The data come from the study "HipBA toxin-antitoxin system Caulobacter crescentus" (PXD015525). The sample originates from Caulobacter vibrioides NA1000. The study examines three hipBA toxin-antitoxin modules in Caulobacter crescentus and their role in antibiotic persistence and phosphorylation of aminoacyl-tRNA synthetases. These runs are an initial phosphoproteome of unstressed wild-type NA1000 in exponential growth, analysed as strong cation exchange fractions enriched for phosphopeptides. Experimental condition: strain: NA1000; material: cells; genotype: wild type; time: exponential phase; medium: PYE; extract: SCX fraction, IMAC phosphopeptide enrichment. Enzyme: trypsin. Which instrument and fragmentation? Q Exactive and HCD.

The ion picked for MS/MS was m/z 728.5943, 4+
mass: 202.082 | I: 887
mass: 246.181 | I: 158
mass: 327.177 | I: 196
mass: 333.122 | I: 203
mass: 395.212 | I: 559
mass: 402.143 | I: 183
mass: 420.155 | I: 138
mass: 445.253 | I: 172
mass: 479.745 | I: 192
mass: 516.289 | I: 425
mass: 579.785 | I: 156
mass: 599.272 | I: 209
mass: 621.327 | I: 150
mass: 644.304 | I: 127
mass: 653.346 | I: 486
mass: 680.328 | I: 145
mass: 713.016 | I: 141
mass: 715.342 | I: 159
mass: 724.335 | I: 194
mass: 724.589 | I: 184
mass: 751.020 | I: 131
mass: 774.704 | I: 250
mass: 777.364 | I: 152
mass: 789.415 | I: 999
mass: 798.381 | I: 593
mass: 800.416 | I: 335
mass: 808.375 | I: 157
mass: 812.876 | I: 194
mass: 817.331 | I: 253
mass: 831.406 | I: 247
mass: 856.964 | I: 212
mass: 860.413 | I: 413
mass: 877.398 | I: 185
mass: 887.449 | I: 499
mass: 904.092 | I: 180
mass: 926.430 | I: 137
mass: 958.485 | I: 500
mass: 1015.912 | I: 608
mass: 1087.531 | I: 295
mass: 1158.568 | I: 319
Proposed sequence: SNMSVAADRHGAVADAAEAEASFHAQAAR (confidence 0.99)
Modifications: none | Theoretical neutral mass: 2910.3427 Da | Precursor error: +1.8 ppm | Intensity explained: 71% | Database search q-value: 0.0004 | Taxon: Caulobacter vibrioides | Order not shown by the fragments: S1-N2, D8-A12, A14-D15, Q26-R29
Matched peaks: 202.082 is b2 | 327.177 is y6(2+) | 333.122 is b3 | 402.143 is b4-H2O | 420.155 is b4 | 445.253 is y4 | 479.745 is y9(2+) | 516.289 is y5 | 579.785 is y11(2+) | 599.272 is b12(2+) | 644.304 is y12(2+) | 653.346 is y6 | 715.342 is y14(2+) | 724.335 is p-NH3(4+) | 724.589 is p-NH3(4+) isotope | 751.020 is y22(3+) | 774.704 is y23(3+) | 777.364 is b16(2+) | 798.381 is y24(3+) | 800.416 is y7 | 808.375 is y16(2+) | 812.876 is b17(2+) | 831.406 is y25(3+) | 860.413 is y26(3+) | 877.398 is b18(2+) | 887.449 is y8 | 904.092 is y27(3+) | 958.485 is y9 | 1087.531 is y10 | 1158.568 is y11